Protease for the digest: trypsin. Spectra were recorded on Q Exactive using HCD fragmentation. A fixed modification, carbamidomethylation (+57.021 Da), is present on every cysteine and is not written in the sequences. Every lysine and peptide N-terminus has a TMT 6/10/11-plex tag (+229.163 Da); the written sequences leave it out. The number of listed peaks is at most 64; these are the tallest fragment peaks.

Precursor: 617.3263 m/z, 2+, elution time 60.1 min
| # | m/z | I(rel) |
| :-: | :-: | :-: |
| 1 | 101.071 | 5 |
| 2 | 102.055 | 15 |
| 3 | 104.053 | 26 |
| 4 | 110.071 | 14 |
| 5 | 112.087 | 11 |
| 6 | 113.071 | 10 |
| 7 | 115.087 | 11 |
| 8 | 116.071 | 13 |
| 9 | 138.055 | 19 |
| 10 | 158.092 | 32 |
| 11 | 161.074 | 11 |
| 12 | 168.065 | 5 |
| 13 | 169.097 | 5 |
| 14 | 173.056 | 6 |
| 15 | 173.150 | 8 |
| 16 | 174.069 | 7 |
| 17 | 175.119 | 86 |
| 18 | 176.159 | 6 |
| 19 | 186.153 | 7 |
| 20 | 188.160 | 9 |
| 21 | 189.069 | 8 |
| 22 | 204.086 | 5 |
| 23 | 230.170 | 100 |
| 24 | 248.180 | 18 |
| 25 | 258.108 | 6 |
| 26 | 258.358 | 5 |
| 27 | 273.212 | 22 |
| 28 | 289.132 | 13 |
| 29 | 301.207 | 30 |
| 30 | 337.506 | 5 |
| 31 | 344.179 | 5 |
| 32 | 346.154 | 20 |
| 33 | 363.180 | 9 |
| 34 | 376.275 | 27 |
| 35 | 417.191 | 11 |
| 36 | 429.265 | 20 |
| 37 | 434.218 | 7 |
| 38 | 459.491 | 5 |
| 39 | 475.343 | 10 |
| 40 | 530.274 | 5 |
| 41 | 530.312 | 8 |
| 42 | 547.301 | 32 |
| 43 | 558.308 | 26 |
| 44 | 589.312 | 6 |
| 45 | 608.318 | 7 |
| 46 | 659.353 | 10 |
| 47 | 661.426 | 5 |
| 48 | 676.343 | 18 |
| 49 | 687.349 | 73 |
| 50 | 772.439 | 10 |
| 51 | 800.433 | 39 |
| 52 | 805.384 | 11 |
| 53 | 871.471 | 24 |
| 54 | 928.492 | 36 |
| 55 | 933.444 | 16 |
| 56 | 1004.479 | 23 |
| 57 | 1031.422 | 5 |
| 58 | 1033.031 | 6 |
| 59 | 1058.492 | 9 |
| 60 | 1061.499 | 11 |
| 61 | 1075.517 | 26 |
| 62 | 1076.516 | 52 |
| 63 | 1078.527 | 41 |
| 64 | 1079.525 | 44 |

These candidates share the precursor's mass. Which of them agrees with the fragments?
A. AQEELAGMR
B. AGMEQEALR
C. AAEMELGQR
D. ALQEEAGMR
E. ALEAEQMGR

A fits best.

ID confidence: very high
Annotation:
ion	m/z
immonium Q	101.07
immonium E	102.06
immonium M	104.05
immonium R-NH3	112.09
y1-NH3	158.09
internal GM-CO	161.07
y1	175.12
internal GM	189.07
tag ion	230.17
internal QE	258.11
a1	273.21
y2-NH3	289.13
b1	301.21
y3-NH3	346.15
y3	363.18
y4-NH3	417.19
b2	429.27
y4	434.22
y5-NH3	530.27
a3	530.31
y5	547.30
b3	558.31
p-H2O^2	608.32
a4	659.35
y6	676.34
b4	687.35
a5	772.44
b5	800.43
y7	805.38
b6	871.47
b7	928.49
y8	933.44